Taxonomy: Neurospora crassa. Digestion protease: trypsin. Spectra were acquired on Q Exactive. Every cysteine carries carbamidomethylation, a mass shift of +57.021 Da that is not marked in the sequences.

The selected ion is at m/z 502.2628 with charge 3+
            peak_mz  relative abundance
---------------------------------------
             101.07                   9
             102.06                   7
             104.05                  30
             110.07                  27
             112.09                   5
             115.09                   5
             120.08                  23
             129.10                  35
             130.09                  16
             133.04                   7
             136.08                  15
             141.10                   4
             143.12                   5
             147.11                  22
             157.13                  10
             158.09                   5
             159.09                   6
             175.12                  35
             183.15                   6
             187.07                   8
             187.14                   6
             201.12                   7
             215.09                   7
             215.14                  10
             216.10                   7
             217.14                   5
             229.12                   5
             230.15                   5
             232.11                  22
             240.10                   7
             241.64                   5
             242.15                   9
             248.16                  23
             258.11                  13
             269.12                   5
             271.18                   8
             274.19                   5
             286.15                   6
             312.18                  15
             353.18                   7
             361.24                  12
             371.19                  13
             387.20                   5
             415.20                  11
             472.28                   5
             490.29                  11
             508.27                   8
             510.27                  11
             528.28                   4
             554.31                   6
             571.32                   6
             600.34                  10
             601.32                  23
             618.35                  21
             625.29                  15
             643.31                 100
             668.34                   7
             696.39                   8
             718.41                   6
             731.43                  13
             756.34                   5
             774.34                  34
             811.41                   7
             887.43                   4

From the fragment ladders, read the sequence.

Precursor (3+) at m/z 502.2628: neutral mass 1503.767 Da.

y series, read from the C-terminus, beginning at water plus a proton (19.018):
y1 147.11: +128.09 = K
y2 248.16: +101.05 = T
y3 361.24: +113.08 = L/I
y4 490.29: +129.05 = E
y5 618.35: +128.06 = Q
y6 731.43: +113.08 = L/I
Taking the last y ion from MH+ leaves 773.34 = residues left unassigned

b ladder, starting at 1.007 for a proton, read from the N-terminus:
b2 286.15: +285.14 = a gap that fits E + R, or V + W (order open)
b3 415.20: +129.05 = E
b4 528.28: +113.08 = L/I
b5 643.31: +115.03 = D
b6 774.34: +131.03 = M
b7 887.43: +113.09 = L/I

That gives <gap 285.14>ELDMLQELTK; these steps do not settle the rest. Read L as L or I.

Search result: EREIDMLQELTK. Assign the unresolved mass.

285.14 = ER (calculated 285.144)
Its calculated mass is 1503.760 Da, and the precursor gives 1503.767.

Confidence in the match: near certain, 99%
Annotation: y1 147.11, y2 248.16, y3 361.24, y4 490.29, y5 618.35, y6 731.43, b2 286.15, b3 415.20, b4 528.28, b5 643.31, b6 774.34, b7 887.43, y1-H2O 129.10, y1-NH3 130.09, y2-H2O 230.15, y4-H2O 472.28, y5-H2O 600.34, y5-NH3 601.32, b2-NH3 269.12, b4-H2O 510.27, b6-H2O 756.34, a1 102.06, a3 387.20, internal LT-CO 187.14, internal ID-CO 201.12, internal LT 215.14, internal ID 229.12, internal QE-H2O 240.10, internal LQ 242.15, internal QE 258.11, internal LQE-H2O 353.18, internal LQE 371.19, imm Q 101.07, imm M 104.05, imm R-NH3 112.09